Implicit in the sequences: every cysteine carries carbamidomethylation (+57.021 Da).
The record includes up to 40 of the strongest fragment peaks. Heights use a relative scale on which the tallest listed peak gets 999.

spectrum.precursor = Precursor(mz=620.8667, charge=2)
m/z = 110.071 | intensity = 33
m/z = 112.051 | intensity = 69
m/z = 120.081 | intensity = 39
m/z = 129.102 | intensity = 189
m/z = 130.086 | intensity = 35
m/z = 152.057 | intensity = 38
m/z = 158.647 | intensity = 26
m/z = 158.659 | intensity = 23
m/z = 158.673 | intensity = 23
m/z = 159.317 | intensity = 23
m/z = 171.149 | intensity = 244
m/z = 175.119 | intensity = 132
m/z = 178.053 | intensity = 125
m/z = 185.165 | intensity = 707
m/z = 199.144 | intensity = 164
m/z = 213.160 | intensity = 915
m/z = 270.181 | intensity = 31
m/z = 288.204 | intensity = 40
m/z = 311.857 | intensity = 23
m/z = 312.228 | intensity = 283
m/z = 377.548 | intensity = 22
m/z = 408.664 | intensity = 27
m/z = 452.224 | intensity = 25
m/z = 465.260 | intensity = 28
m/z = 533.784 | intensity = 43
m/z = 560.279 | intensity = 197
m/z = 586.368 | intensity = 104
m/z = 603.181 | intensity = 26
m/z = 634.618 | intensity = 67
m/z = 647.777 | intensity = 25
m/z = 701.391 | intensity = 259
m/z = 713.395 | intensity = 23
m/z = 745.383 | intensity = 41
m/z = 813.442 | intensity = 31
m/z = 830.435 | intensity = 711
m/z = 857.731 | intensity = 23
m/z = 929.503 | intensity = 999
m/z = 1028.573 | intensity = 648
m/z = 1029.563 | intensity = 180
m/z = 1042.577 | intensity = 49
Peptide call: VLVVEDNALLR [secure]
PTMs: none | Chemical formula: C55H97N15O17 | Calculated monoisotopic mass: 1239.7187 Da | Protein: Transcriptional regulatory protein PhoP (phoP, Q8X738) | Neutral mass: 1239.719 Da | Order not fixed by the main ion series: V1-L2, N7-L9
Ion assignments: 171.149 [internal-VV-CO], 175.119 [y1], 185.165 [a2], 199.144 [internal-VV], 213.160 [b2], 288.204 [y2], 312.228 [b3], 465.260 [y8++], 586.368 [y5], 701.391 [y6], 830.435 [y7], 929.503 [y8], 1028.573 [y9]

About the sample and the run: Source species: Escherichia coli. Recorded for this sample: strain: chi1488 (minicell-producing); material: minicells (cell poles); extract: anti-GFP pull-down of MS2-GFP-bound RNA, on-bead tryptic digest. Digested with trypsin. Instrument for these spectra: Q Exactive Plus. Processing: isotope clusters collapsed and converted to charge 1; other peaks left as measured.